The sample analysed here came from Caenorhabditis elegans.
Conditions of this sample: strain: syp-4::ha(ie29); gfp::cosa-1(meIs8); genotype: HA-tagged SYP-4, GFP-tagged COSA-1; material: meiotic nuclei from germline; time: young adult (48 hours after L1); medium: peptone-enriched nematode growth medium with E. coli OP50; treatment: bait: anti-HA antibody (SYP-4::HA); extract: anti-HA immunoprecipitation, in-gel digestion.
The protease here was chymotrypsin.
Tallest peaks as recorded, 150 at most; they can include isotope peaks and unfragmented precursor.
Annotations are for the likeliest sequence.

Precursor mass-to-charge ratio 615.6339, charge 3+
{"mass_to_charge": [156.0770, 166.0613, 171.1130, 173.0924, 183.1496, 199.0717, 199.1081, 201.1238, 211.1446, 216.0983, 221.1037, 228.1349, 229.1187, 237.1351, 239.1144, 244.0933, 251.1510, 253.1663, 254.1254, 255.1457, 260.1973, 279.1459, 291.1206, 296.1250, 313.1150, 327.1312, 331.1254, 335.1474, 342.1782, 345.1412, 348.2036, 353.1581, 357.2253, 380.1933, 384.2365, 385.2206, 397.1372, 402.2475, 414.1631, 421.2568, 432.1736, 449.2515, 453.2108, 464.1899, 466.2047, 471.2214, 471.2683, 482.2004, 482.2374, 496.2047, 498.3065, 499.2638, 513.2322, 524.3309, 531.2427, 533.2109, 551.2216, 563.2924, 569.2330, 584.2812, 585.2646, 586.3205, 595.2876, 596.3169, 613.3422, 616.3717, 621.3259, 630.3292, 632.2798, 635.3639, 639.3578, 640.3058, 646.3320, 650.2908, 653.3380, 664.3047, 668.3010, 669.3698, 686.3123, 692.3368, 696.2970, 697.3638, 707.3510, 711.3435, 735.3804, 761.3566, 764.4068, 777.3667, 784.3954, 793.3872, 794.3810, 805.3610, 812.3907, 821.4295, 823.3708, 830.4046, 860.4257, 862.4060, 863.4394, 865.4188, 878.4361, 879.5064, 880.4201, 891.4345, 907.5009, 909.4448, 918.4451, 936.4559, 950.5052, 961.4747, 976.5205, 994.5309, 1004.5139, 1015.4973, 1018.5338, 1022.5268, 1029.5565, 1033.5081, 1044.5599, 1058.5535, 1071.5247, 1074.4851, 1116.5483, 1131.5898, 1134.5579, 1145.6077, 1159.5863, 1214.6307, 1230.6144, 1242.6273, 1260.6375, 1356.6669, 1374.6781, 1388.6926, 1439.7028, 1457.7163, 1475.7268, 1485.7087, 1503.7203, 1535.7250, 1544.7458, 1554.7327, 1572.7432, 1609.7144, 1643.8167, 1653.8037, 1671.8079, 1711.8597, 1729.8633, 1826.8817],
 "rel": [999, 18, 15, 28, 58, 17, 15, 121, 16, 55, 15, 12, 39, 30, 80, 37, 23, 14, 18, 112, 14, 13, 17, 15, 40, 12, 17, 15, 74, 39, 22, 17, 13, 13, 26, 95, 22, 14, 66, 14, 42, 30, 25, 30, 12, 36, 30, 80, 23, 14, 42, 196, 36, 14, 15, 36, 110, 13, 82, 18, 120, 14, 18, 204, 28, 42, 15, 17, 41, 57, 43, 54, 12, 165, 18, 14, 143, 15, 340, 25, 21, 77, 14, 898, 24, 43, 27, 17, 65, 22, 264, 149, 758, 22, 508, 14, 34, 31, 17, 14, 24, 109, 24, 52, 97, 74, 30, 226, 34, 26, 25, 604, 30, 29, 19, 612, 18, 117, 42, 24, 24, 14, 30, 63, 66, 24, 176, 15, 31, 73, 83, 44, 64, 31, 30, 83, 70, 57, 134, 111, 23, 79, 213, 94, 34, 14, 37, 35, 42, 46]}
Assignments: 156.0770 (y1 +H) | 255.1457 (y2 +V) | 342.1782 (y3 +S) | 471.2214 (y4 +E) | 585.2646 (y5 +N) | 686.3123 (y6 +T) | 823.3708 (y7 +H) | 936.4559 (y8 +I) | 1033.5081 (y9 +P) | 1134.5579 (y10 +T) | 1729.8633 (y15) | 229.1187 (b2 +DL) | 385.2206 (b3 +R) | 499.2638 (b4 +N) | 596.3169 (b5 +P) | 711.3435 (b6 +D) | 812.3907 (b7 +T) | 909.4448 (b8 +P) | 1022.5268 (b9 +I) | 1159.5863 (b10 +H) | 1260.6375 (b11 +T) | 1374.6781 (b12 +N) | 1503.7203 (b13 +E) | 237.1351 (y2-18) | 453.2108 (y4-18) | 668.3010 (y6-18) | 335.1474 (y6-17^2) | 805.3610 (y7-18) | 918.4451 (y8-18) | 1015.4973 (y9-18) | 1116.5483 (y10-18) | 1711.8597 (y15-18) | 482.2374 (b4-17) | 794.3810 (b7-18) | 891.4345 (b8-18) | 1004.5139 (b9-18) | 1242.6273 (b11-18) | 1356.6669 (b12-18) | 1485.7087 (b13-18) | 1572.7432 (b14-18) | 1671.8079 (b15-18) | 201.1238 (a2) | 357.2253 (a3) | 471.2683 (a4) | 784.3954 (a7) | 994.5309 (a9) | 1131.5898 (a10) | 1475.7268 (a13) | 171.1130 (internal TP-28) | 183.1496 (internal PI-28) | 199.1081 (internal TP) | 211.1446 (internal PI) | 216.0983 (internal TN) | 221.1037 (internal HT-18) | 239.1144 (internal HT) | 244.0933 (internal NE) | 251.1510 (internal IH) | 313.1150 (internal NES-18) | 327.1312 (internal NPD) | 331.1254 (internal NES) | 345.1412 (internal TNE) | 348.2036 (internal PIH) | 353.1581 (internal HTN) | 384.2365 (internal LRN) | 432.1736 (internal TNES) | 449.2515 (internal TPIH) | 482.2004 (internal HTNE) | 563.2924 (internal PIHTN) | 692.3368 (internal PIHTNE)
Best hit: DLRNPDTPIHTNESVH - 99%
PTMs: none
Chemical formula: C77H121N25O28
Mass error: -0.8 ppm
Explained intensity: 77%
From protein: Eukaryotic translation initiation factor 3 subunit I (eif-3.I, Q965S8)
Protein's organism: Caenorhabditis elegans
Measured neutral mass: 1843.880 Da
Termini: one end was not made by the enzyme
Order not shown by the fragments: none